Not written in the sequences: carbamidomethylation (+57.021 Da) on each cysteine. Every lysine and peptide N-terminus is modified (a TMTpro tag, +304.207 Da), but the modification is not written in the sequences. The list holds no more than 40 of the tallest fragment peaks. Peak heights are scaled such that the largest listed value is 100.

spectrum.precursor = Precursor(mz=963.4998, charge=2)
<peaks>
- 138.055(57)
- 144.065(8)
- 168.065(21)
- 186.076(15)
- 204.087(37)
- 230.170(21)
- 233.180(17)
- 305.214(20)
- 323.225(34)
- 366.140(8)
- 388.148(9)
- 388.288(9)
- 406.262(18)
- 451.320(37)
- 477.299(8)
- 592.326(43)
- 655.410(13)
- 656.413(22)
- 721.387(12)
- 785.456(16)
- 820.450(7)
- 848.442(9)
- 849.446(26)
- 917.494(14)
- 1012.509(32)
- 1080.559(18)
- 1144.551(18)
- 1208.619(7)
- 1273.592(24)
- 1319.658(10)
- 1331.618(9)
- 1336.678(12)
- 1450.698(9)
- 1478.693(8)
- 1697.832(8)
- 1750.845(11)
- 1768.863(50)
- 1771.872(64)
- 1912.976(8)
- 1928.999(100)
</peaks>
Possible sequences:
#1 TADQQYMEGFK (probable, 90%)
Modified residues: only the fixed ones; Molecular formula: C73[13C]14H134N16[15N]4O26S; Calculated mass: 1924.9850 Da; Error: +0.0 ppm; Observed mass: 1924.985 Da; Residues the ladder does not order: Y6-E8, G9-F10
Assignments:
<peaks>
- 138.055(57) ?
- 144.065(8) ?
- 168.065(21) ?
- 186.076(15) ?
- 204.087(37) ?
- 230.170(21) ?
- 233.180(17) ?
- 305.214(20) cleaved tag
- 323.225(34) ?
- 366.140(8) ?
- 388.148(9) ?
- 388.288(9) ?
- 406.262(18) b(1)
- 451.320(37) y(1)
- 477.299(8) b(2)
- 592.326(43) b(3)
- 655.410(13) y(3)
- 656.413(22) ?
- 721.387(12) ?
- 785.456(16) ?
- 820.450(7) a(5)
- 848.442(9) b(5)
- 849.446(26) ?
- 917.494(14) ?
- 1012.509(32) ?
- 1080.559(18) ?
- 1144.551(18) ?
- 1208.619(7) ?
- 1273.592(24) ?
- 1319.658(10) ?
- 1331.618(9) ?
- 1336.678(12) ?
- 1450.698(9) ?
- 1478.693(8) ?
- 1697.832(8) ?
- 1750.845(11) ?
- 1768.863(50) ?
- 1771.872(64) ?
- 1912.976(8) ?
- 1928.999(100) ?
</peaks>

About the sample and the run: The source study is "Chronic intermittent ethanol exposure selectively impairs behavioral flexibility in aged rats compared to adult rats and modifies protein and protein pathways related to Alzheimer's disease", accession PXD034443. The sample under study is from Rattus norvegicus. Sample details: material: hippocampus; time: aged (70 weeks old at start); tmt mix: ethanol gavage and water gavage rats; fraction: 23. Protease for the digest: trypsin. Data acquired on Q Exactive HF.